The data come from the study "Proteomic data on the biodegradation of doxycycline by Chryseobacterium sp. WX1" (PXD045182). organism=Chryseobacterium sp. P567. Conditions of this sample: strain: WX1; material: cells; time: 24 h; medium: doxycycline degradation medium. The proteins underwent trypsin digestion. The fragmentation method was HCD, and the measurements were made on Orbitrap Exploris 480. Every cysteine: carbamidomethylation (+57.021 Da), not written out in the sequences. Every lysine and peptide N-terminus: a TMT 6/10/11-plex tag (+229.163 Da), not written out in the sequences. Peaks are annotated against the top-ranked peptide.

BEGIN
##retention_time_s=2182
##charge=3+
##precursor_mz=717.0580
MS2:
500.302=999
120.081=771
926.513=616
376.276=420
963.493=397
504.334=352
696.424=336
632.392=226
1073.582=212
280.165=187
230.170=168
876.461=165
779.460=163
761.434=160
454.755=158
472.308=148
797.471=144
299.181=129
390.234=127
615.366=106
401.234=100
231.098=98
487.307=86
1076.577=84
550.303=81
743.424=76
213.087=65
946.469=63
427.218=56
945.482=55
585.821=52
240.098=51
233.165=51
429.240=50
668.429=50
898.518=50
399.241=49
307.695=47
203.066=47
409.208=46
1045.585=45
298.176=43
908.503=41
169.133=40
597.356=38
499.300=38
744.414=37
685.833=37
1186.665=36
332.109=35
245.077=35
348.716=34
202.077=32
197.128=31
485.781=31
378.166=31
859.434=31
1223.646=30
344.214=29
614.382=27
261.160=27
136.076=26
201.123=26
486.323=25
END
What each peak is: 376.276 is y1 +K; 504.334 is y2 +Q; 632.392 is y3 +Q; 761.434 is y4 +E; 876.461 is y5 +D; 963.493 is y6 +S; 1076.577 is y7 +L; 1223.646 is y8 +F; 344.214 is b1 +N; 401.234 is b2 +G; 500.302 is b3 +V; 597.356 is b4 +P; 696.424 is b5 +V; 797.471 is b6 +T; 926.513 is b7 +E; 1073.582 is b8 +F; 1186.665 is b9 +L; 486.323 is y2-H2O; 487.307 is y2-NH3; 614.382 is y3-H2O; 615.366 is y3-NH3; 743.424 is y4-H2O; 744.414 is y4-NH3; 859.434 is y5-NH3; 945.482 is y6-H2O; 946.469 is y6-NH3; 779.460 is b6-H2O; 908.503 is b7-H2O; 472.308 is a3; 668.429 is a5; 898.518 is a7; 1045.585 is a8; 169.133 is internal-VP-CO; 197.128 is internal-VP; 201.123 is internal-VT; 203.066 is internal-SD; 213.087 is internal-TE-H2O; 231.098 is internal-TE; 233.165 is internal-FL-CO; 245.077 is internal-DE; 261.160 is internal-FL; 280.165 is internal-PVT-H2O; 298.176 is internal-PVT; 332.109 is internal-SDE; 378.166 is internal-TEF; 427.218 is internal-PVTE; 120.081 is immonium F; 230.170 is cleaved tag
Match: NGVPVTEFLSDEQQK (99%)
Elemental formula: C89[13C]8H155N21[15N]2O31
Theoretical neutral mass: 2148.1468 Da
Cleavages seen: 14 of 14
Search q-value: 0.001
Protein: Malate dehydrogenase (EU348_04575, A0A411DJG6)
Residues: 190-204
Order not shown by the fragments: none